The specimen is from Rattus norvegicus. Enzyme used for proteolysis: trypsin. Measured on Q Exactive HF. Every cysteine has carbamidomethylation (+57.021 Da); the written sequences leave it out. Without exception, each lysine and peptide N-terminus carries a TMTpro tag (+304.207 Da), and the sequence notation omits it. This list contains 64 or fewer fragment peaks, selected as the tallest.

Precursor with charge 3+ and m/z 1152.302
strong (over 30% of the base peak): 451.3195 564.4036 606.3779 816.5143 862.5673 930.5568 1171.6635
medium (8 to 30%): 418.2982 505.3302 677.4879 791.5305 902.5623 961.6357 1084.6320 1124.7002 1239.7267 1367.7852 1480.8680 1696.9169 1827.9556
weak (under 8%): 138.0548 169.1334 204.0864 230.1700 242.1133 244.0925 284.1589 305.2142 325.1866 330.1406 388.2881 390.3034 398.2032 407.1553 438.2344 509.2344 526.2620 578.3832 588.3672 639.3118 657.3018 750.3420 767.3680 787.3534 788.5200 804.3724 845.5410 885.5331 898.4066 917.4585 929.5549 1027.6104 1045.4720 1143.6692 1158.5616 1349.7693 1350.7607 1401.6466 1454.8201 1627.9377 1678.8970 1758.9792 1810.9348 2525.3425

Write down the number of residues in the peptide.
It has 26 residues.

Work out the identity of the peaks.
y1 +K (451.3195) | y2 +L (564.4036) | y3 +L (677.4879) | y4 +N (791.5305) | y5 +A (862.5673) | y6 +V (961.6357) | y7 +Y (1124.7002) | y8 +D (1239.7267) | y10 +IQ (1480.8680) | y11 +F (1627.9377) | y12 +M (1758.9792) | y20 (2525.3425) | b1 +I (418.2982) | b2 +S (505.3302) | b3 +T (606.3779) | b5 +PL (816.5143) | b6 +N (930.5568) | b7 +P (1027.6104) | b8 +G (1084.6320) | b9 +S (1171.6635) | b11 +PV (1367.7852) | b12 +S (1454.8201) | b14 +NQ (1696.9169) | b15 +M (1827.9556) | y5-NH3 (845.5410) | b3-H2O (588.3672) | b11-H2O (1349.7693) | b11-NH3 (1350.7607) | b14-H2O (1678.8970) | b15-NH3 (1810.9348) | a1 (390.3034) | a3 (578.3832) | a5 (788.5200) | a6 (902.5623) | a9 (1143.6692) | int PGS (242.1133) | int QD (244.0925) | int SPV (284.1589) | int PLN (325.1866) | int SNQ (330.1406) | int PVSN (398.2032) | int QDY (407.1553) | int PGSPV (438.2344) | int PVSNQ (526.2620) | int PVSNQM (657.3018) | intact tag (305.2142)

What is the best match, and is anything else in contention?
ISTPLNPGSPVSNQMFIQDYVANLLK
Confidence: secure

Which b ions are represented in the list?
b1, b2, b3, b5, b6, b7, b8, b9, b11, b12, b14 and b15.

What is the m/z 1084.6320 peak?
What appears at m/z 1084.6320 is b8, namely the first 8 residues (ISTPLNPG), charge 1+.